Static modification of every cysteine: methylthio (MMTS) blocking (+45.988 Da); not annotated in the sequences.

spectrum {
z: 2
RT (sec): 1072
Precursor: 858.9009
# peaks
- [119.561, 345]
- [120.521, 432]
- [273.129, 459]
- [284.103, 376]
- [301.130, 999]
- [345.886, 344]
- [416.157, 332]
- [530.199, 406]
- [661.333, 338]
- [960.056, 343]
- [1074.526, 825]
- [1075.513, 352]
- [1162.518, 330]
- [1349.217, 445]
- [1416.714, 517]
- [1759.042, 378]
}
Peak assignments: 1074.526 [y10+], 301.130 [b2+ +YH], 416.157 [b3+ +D], 530.199 [b4+ +N], 273.129 [a2+]
Rank 1: YHDNIASNNNAENLK (confidence 0.90)
Chemical formula: C71H109N23O27; Monoisotopic mass: 1715.7863 Da; Precursor mass error: +0.5 ppm; Neutral mass: 1715.787 Da; Residues the ladder does not order: Y1-H2, A6-K15

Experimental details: Digest: trypsin. Peptides were fragmented with HCD and the spectra were recorded on Orbitrap Exploris 480.